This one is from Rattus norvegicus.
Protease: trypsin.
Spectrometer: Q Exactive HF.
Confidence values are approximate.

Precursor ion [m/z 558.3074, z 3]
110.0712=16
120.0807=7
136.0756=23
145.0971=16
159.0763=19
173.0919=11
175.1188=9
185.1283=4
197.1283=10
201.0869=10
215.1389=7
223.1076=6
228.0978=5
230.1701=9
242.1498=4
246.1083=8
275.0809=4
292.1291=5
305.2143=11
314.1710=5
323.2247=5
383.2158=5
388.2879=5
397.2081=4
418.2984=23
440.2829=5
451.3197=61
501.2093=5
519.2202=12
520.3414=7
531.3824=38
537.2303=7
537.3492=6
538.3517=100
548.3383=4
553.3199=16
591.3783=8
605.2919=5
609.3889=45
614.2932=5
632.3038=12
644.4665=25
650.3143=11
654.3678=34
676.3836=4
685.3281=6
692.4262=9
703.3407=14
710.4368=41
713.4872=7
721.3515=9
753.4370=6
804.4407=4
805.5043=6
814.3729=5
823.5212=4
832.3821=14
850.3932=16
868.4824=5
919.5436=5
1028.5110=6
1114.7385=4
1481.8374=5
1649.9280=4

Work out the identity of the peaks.
538.35 is y2, 451.32 is y1, 609.39 is y3, 710.44 is y4, 136.08 is imm Y, 159.08 is b2, 145.10 is internal-TA-CO, 850.39 is b9, 832.38 is b9-H2O, 703.34 is b8-H2O, 519.22 is b6-H2O, 632.30 is b7-H2O, 305.21 is cleaved tag, 650.31 is b7, 173.09 is internal-TA, 197.13 is internal-IT-H2O, 201.09 is internal-AE, 721.35 is b8, 692.43 is y4-H2O, 246.11 is b3, 591.38 is y3-H2O, 537.23 is b6, 215.14 is internal-IT, 520.34 is y2-H2O, 805.50 is y5-H2O, 228.10 is b3-H2O, 292.13 is internal-YGA, 314.17 is internal-LAE, 823.52 is y5, 242.15 is internal-GAL, 185.13 is internal-AL

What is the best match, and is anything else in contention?
TGSYGALAEITASK(+304.21) 0.99

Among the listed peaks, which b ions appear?
b2, b3, b6, b7, b8 and b9.